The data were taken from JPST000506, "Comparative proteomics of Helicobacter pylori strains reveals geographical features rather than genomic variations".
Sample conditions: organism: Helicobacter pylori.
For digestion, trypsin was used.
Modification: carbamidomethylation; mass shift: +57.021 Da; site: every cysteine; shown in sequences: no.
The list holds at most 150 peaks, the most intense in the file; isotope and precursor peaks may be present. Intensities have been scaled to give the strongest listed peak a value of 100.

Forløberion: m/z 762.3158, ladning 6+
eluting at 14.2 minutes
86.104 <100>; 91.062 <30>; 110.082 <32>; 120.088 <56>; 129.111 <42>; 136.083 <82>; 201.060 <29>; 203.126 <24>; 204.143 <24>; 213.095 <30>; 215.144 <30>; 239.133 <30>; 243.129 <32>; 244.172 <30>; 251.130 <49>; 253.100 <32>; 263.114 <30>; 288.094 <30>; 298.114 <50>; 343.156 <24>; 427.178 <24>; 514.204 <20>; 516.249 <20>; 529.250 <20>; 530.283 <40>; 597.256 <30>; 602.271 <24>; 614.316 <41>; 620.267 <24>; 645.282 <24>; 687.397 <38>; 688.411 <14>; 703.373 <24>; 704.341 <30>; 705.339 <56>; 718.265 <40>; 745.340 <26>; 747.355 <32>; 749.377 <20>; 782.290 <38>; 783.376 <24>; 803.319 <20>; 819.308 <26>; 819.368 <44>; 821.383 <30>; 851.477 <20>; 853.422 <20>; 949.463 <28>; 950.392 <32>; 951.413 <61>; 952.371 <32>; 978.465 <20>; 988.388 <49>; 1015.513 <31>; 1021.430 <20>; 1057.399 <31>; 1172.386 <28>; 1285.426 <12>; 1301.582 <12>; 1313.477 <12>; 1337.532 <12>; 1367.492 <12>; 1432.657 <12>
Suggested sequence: FMIDSHDERSDDDFYELVGDDDGVFGCMSLIACHDTCPK
Assignment confidence: weak, 60%
Other possibilities: none in contention
Observed mass: 4567.851 Da
Interpreted peaks:
mz,ion
129.11,immonium R
602.27,y(5)-18
620.27,y(5)
782.29,b(13)^2
988.39,y(8)
1301.58,y(11)
1337.53,b(23)^2
1432.66,y(12)